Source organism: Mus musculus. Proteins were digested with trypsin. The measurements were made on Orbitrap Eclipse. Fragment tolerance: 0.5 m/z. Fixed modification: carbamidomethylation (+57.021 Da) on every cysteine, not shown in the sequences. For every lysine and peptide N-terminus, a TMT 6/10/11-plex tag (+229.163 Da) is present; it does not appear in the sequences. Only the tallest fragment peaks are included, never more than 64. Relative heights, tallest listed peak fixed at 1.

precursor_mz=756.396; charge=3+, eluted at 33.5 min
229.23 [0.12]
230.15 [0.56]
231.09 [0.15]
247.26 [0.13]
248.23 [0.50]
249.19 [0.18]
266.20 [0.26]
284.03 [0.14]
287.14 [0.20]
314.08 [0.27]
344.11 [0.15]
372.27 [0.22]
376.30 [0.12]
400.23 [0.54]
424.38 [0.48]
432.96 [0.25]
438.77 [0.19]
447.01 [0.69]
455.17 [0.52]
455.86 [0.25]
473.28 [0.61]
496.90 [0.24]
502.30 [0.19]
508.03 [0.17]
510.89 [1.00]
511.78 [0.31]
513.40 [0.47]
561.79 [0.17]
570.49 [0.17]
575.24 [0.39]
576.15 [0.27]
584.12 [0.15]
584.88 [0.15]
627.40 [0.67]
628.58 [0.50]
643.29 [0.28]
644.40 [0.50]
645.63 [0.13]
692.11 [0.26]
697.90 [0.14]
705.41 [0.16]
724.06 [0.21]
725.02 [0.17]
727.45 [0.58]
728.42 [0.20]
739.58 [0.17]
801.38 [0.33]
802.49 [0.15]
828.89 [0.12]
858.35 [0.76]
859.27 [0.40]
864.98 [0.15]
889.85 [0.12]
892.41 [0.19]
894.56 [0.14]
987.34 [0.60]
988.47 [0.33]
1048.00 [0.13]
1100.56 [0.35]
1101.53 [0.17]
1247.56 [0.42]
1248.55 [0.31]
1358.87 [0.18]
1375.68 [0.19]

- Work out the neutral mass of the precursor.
  2266.166 Da, which is the difference m/z − 1.00728 multiplied by 3.

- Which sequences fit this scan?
  GILNQHQFLEGPEGTGNAR (secure, 99%)

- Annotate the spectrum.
  287.14 b(1), 372.27 a(2), 400.23 b(2), 447.01 b(6)(2+), 510.89 b(7)(2+), 513.40 b(3), 575.24 y(6), 627.40 b(4), 705.41 b(10)(2+), 801.38 y(8), 802.49 y(8) 13C, 858.35 y(9), 859.27 y(9) 13C, 892.41 b(6), 987.34 y(10), 988.47 y(10) 13C, 1100.56 y(11), 1101.53 y(11) 13C, 1247.56 y(12), 1248.55 y(12) 13C, 1375.68 y(13)

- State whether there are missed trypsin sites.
  There are none.

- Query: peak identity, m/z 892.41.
  m/z 892.41 corresponds to b(6), i.e. the first 6 residues (GILNQH), charge 1+.